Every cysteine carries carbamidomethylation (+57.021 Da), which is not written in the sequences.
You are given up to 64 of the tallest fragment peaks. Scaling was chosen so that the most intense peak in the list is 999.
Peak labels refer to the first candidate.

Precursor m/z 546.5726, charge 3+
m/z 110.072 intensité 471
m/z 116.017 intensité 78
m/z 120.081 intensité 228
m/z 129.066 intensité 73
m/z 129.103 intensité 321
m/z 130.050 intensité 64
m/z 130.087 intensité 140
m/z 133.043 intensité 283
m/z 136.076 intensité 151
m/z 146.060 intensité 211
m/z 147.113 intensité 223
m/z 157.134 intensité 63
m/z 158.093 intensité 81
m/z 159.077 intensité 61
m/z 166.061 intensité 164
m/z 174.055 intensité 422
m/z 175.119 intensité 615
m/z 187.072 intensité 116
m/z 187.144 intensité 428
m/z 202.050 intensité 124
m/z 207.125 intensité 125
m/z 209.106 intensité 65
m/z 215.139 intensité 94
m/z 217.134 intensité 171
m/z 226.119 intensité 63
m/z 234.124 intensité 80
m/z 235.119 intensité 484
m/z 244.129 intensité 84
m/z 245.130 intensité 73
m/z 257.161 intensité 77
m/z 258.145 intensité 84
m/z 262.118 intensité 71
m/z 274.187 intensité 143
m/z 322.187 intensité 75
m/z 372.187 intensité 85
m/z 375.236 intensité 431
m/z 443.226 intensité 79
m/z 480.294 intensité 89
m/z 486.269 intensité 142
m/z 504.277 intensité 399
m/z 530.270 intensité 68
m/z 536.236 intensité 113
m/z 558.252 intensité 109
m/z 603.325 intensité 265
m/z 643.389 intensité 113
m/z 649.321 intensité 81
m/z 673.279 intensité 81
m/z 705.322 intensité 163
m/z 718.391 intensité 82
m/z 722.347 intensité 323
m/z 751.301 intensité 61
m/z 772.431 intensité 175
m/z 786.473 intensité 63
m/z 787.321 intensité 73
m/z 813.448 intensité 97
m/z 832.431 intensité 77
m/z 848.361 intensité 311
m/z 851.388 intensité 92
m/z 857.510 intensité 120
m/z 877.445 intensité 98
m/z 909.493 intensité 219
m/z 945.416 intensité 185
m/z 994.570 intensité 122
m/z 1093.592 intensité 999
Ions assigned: 158.093 -> y1-NH3; 175.119 -> y1; 226.119 -> b2-H2O; 244.129 -> b2; 257.161 -> y2-NH3; 274.187 -> y2; 372.187 -> b3; 375.236 -> y3; 443.226 -> b4; 486.269 -> y4-H2O; 504.277 -> y4; 558.252 -> b5; 673.279 -> b6; 705.322 -> y5-NH3; 722.347 -> y5; 787.321 -> b8; 851.388 -> y6
Peptide call: KDQADDGGEW(+31.99)ETVR
Estimated confidence: 0.90
Could also be: none
Monoisotopic mass: 1636.6965 Da
Precursor mass error: -0.3 ppm
Share of listed intensity explained: 27%
Bonds covered: 11 of 13
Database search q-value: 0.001

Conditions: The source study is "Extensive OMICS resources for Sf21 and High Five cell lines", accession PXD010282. The study's record names Spodoptera frugiperda and Trichoplusia ni. Recorded for this sample: strain: Sf21; material: cells; extract: tryptic peptides, high pH reversed-phase prefractionated; method: MaxQuant Andromeda peak list, HCD FTMS. Digestion was done with trypsin. Processing: isotope clusters collapsed and converted to charge 1; other peaks left as measured.